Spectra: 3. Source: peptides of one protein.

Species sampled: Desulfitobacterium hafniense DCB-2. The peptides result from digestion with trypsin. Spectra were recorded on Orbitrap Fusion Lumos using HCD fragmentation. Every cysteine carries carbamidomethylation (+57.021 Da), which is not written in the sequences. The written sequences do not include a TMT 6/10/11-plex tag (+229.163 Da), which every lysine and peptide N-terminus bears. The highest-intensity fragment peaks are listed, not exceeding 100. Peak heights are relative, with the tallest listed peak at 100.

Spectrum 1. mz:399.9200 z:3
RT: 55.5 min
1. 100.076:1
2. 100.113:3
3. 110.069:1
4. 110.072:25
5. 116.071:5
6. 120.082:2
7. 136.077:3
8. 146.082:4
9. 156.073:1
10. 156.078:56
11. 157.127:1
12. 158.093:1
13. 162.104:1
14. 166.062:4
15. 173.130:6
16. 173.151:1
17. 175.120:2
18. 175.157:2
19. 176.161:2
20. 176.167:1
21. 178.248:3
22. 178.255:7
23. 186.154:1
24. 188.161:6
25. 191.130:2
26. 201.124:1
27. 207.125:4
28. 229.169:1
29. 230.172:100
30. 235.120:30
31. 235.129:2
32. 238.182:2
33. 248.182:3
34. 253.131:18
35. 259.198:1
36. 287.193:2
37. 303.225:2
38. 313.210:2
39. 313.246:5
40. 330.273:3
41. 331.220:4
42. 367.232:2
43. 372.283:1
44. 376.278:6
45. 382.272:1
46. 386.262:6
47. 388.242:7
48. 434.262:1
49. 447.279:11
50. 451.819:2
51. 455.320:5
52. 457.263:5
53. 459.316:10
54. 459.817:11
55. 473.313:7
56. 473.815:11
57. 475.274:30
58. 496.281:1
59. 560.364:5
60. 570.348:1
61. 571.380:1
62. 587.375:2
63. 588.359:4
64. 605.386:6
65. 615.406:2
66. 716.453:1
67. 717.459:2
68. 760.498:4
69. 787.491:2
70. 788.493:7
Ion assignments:
- y1, 156.078
- y2, 253.131
- b1, 331.220
- b2, 388.242
- b3, 475.274
- b4, 588.359
- b5++, 473.313
- y2-H2O, 235.120
- b3-H2O, 457.263
- b4-H2O, 570.348
- a1, 303.225
- a3, 447.279
- a4, 560.364
- internal GSIK, 615.406
- H immonium, 110.072
- cleaved tag, 230.172
Shortlist:
1) TGSIKPH (confidence 99%)

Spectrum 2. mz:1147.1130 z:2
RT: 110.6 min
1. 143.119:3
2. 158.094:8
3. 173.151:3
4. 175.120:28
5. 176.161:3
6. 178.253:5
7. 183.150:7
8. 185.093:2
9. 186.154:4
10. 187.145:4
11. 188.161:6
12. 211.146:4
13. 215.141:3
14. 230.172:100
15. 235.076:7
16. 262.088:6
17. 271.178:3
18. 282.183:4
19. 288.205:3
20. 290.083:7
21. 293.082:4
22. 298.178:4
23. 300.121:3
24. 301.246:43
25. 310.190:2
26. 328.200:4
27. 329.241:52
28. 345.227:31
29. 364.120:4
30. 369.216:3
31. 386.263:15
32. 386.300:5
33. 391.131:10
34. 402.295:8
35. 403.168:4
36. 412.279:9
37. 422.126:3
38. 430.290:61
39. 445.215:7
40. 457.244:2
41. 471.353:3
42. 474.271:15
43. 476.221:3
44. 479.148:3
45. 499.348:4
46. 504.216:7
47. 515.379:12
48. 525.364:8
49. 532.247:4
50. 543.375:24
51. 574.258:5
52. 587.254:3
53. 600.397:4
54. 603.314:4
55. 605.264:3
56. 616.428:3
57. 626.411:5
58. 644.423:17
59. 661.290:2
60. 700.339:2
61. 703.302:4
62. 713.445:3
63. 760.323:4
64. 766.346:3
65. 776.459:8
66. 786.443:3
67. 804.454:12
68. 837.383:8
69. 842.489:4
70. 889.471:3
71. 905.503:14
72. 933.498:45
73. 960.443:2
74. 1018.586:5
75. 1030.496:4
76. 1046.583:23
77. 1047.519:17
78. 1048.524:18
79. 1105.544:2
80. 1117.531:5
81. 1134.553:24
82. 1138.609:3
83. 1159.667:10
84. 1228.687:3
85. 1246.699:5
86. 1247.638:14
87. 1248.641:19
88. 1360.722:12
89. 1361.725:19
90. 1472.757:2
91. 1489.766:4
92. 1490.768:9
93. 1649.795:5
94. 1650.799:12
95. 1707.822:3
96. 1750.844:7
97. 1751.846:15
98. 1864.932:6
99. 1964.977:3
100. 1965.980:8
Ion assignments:
- y1, 175.120
- y2, 288.205
- y3, 345.227
- y4, 474.271
- y5, 603.314
- y6, 766.346
- y7, 837.383
- y9, 1047.519
- y10, 1134.553
- y11, 1247.638
- y12, 1360.722
- y13, 1489.766
- y14, 1649.795
- y15, 1750.844
- y17, 1964.977
- b1, 329.241
- b2, 430.290
- b3, 543.375
- b4, 644.423
- b5, 804.454
- b6, 933.498
- b7, 1046.583
- b8, 1159.667
- b9, 1246.699
- y1-NH3, 158.094
- y2-NH3, 271.178
- y3-NH3, 328.200
- y4-NH3, 457.244
- y9-NH3, 1030.496
- y10-NH3, 1117.531
- b2-H2O, 412.279
- b3-H2O, 525.364
- b4-H2O, 626.411
- b5-H2O, 786.443
- b9-H2O, 1228.687
- a1, 301.246
- a2, 402.295
- a3, 515.379
- a4, 616.428
- a5, 776.459
- a6, 905.503
- a7, 1018.586
- internal PI-CO, 183.150
- internal SP, 185.093
- internal TI-CO, 187.145
- internal PI, 211.146
- internal TI, 215.141
- internal AM[Dioxidation], 235.076
- internal TC, 262.088
- internal PIA, 282.183
- internal CE, 290.083
- internal M[Dioxidation]E, 293.082
- internal ISP, 298.178
- internal AM[Dioxidation]E, 364.120
- internal SPIA, 369.216
- internal TCE, 391.131
- internal CEI, 403.168
- internal M[Dioxidation]EE, 422.126
- internal PIAM[Dioxidation], 445.215
- internal TITC, 476.221
- internal M[Dioxidation]EEG, 479.148
- internal ITCE, 504.216
- internal PIAM[Dioxidation]E, 574.258
- internal PIAM[Dioxidation]EE, 703.302
- cleaved tag, 230.172
- y9 M+1, 1048.524
- y11 M+1, 1248.641
- y12 M+1, 1361.725
Shortlist:
1) VTITCEIISPIAM[Dioxidation]EEGLR (confidence 90%)

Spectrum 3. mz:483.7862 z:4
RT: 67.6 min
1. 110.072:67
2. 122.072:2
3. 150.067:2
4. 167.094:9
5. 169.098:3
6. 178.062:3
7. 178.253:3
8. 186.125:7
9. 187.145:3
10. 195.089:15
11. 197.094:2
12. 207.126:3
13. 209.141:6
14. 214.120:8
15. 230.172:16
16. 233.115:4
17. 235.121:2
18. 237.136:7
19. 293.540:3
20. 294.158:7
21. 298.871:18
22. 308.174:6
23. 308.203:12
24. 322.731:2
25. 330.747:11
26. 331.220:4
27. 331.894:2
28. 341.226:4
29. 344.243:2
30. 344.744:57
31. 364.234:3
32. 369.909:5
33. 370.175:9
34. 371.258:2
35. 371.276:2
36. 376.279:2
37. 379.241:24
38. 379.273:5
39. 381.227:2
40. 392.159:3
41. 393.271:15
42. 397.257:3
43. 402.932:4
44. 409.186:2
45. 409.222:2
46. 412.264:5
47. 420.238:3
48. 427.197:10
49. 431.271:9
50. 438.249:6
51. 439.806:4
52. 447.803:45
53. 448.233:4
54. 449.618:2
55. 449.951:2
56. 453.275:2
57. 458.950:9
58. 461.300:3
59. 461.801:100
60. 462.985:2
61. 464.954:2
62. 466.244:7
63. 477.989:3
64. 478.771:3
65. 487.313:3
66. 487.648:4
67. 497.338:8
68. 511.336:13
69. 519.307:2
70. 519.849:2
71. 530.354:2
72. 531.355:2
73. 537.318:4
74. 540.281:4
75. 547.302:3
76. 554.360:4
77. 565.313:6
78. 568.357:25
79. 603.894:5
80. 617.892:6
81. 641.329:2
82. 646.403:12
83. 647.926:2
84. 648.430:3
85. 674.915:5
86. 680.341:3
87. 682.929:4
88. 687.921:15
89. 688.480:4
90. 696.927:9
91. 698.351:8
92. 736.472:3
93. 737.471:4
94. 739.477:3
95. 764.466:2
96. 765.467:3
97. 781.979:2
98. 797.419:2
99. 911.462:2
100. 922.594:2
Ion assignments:
- y2, 233.115
- y3, 370.175
- y4, 427.197
- y5, 540.281
- y6, 641.329
- y7, 698.351
- y8, 797.419
- y9, 911.462
- b1, 331.220
- b2, 688.480
- b2++, 344.744
- b3++, 393.271
- b4, 922.594
- b4++, 461.801
- b4+++, 308.203
- b5++, 511.336
- b5+++, 341.226
- b6++, 568.357
- b6+++, 379.241
- b7++, 617.892
- b7+++, 412.264
- b8++, 646.403
- b8+++, 431.271
- b9++, 696.927
- b9+++, 464.954
- b11++, 781.979
- y4-H2O, 409.186
- y7-H2O, 680.341
- b9-H2O++, 687.921
- internal GH-CO, 167.094
- internal VN-CO, 186.125
- internal GH, 195.089
- internal PH-CO, 207.126
- internal HV-CO, 209.141
- internal VN, 214.120
- internal PH, 235.121
- internal HV, 237.136
- internal GHV, 294.158
- internal IGH, 308.174
- internal TIGH, 409.222
- internal PHVN, 448.233
- internal PHVNV, 547.302
- H immonium, 110.072
- cleaved tag, 230.172
Shortlist:
1) TKPHVNVGTIGHVD (confidence 99%)

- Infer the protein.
  Elongation factor Tu (tuf, B8G1W4).

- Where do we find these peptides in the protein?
  TKPHVNVGTIGHVD (9-22), TGSIKPH (302-308), VTITCEIISPIAMEEGLR (363-380).

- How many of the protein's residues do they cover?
  Covered residues: 39/400 (10%).